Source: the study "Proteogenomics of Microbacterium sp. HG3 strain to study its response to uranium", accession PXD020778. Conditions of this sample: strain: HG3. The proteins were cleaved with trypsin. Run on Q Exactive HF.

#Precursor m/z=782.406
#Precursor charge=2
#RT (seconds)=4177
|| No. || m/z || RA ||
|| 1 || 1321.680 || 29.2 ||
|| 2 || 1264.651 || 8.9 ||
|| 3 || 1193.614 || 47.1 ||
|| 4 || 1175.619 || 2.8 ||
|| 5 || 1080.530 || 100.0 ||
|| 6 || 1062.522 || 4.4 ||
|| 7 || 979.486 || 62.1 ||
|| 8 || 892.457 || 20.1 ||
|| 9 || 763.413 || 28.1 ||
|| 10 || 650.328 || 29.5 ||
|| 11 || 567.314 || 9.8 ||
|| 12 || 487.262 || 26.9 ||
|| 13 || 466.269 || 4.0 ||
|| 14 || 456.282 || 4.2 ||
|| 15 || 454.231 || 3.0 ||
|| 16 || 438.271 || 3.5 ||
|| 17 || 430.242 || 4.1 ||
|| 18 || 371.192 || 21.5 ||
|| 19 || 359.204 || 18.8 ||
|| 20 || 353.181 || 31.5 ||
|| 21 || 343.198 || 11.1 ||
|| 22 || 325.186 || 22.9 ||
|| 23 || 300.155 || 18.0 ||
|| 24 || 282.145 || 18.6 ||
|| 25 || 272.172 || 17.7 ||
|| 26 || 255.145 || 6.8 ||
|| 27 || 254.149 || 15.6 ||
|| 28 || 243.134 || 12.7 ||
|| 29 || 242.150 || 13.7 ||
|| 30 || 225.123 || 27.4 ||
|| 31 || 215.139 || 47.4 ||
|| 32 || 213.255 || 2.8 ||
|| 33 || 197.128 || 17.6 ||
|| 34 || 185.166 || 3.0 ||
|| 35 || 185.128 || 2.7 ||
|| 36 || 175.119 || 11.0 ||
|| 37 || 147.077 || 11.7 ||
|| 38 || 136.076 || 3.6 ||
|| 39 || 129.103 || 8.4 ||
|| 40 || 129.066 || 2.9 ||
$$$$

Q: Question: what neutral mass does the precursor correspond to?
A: 1562.797 Da; that is (m/z − 1.00728) times 2.

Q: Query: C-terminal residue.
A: R = arginine.

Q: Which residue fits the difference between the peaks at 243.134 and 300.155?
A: A gap of 57.021 fits glycine (G), residue mass 57.021.

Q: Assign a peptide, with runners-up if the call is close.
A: ELGALTSELYGASPR
How sure: near certain

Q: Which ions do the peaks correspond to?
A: y1 = 175.12 | y2 = 272.17 | y3 = 359.20 | y4 = 430.24 | y5 = 487.26 | y6 = 650.33 | y7 = 763.41 | y8 = 892.46 | y9 = 979.49 | y10 = 1080.53 | y11 = 1193.61 | y12 = 1264.65 | y13 = 1321.68 | b2 = 243.13 | b3 = 300.16 | b4 = 371.19 | y2-NH3 = 255.15 | y10-H2O = 1062.52 | y11-H2O = 1175.62 | b2-H2O = 225.12 | b3-H2O = 282.15 | b4-H2O = 353.18 | b5-H2O = 466.27 | b6-H2O = 567.31 | a2 = 215.14 | a4 = 343.20 | internal GA = 129.07 | internal AL = 185.13 | internal LGA = 242.15 | imm. Y = 136.08

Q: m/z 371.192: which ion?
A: Peak at m/z 371.192, assigned b4: the first 4 residues (ELGA), charge 1+.

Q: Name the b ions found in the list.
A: b2, b3 and b4.

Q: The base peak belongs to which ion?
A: Assignment for m/z 1080.530: y10, i.e. the last 10 residues (TSELYGASPR), charge 1+.